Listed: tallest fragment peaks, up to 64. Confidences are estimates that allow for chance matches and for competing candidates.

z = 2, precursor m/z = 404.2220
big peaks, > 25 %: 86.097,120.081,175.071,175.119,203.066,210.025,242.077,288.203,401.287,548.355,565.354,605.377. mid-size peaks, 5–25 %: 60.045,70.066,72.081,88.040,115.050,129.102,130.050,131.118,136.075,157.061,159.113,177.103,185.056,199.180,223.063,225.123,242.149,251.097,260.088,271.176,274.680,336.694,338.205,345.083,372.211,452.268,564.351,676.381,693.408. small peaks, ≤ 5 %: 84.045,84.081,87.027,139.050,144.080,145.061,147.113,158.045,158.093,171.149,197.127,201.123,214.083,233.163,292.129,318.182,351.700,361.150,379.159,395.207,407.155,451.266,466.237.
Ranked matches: {"DSGFIIR": "99%"}
Modifications: none
Formula: C36H58N10O11
Calculated mass: 806.4287 Da
Share of listed intensity explained: 65%
Backbone bonds with an ion: 5 of 6
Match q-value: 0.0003
Order taken from the database: D1-S2
Marked peaks: 60.045 -> S immonium, 86.097 -> L/I immonium, 88.040 -> a1, 120.081 -> F immonium, 145.061 -> int(SG), 158.093 -> y1-NH3, 175.071 -> a2, 175.119 -> y1, 185.056 -> b2-H2O, 203.066 -> b2, 242.077 -> b3-H2O, 260.088 -> b3, 271.176 -> y2-NH3, 274.680 -> y4++, 288.203 -> y2, 292.129 -> int(SGF), 318.182 -> int(GFI), 379.159 -> a4, 401.287 -> y3, 407.155 -> b4, 548.355 -> y4, 605.377 -> y5

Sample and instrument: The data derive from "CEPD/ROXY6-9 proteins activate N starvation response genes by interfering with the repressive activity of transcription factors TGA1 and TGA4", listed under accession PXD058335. Source species: Arabidopsis thaliana. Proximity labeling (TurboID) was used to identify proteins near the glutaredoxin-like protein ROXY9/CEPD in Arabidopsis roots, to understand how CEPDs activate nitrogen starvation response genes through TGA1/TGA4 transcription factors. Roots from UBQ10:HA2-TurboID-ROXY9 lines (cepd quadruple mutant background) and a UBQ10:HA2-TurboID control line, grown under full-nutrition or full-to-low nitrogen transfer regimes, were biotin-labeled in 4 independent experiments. Recorded for this sample: strain: Col-0; material: root; treatment: biotin 150 µM, 1 h; extract: streptavidin pull-down of biotinylated proteins. Protein digestion was performed with trypsin. Data were collected on Q Exactive HF. Processing: isotope clusters collapsed and converted to charge 1; other peaks left as measured.